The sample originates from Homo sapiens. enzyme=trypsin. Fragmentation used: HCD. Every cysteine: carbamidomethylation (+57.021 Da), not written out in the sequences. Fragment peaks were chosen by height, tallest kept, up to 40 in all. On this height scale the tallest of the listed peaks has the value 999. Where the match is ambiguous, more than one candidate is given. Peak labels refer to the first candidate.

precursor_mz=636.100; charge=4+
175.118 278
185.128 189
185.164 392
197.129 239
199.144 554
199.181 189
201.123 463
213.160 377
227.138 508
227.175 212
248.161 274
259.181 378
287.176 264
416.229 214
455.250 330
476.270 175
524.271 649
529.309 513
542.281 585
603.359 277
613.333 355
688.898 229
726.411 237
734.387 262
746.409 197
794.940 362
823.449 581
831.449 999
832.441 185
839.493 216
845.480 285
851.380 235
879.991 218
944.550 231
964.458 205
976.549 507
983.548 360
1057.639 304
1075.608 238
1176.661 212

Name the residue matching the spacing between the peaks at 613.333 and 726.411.
Peak-to-peak difference 113.078; matches leucine or isoleucine (L/I), residue mass 113.084.

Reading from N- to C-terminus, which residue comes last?
Lysine (K).

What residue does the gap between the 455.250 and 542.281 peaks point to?
The two peaks differ by 87.031; this matches serine (S), residue mass 87.032.

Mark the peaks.
248.161 (y2) | 476.270 (y4) | 613.333 (y5) | 726.411 (y6) | 839.493 (y7) | 976.549 (y8) | 1075.608 (y9) | 1176.661 (y10) | 688.898 (y12^2) | 746.409 (y13^2) | 794.940 (y14^2) | 823.449 (y15^2) | 879.991 (y16^2) | 227.138 (b2) | 455.250 (b4) | 542.281 (b5) | 529.309 (y9-H2O^2) | 524.271 (b5-H2O) | 199.144 (a2) | 199.181 (int LL-CO) | 201.123 (int SL) | 227.175 (int LL)

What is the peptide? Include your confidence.
1. (ac)-ALLDSLQLGPDSLTVHLIHEVTK: confident

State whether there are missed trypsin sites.
Missed cleavages: none.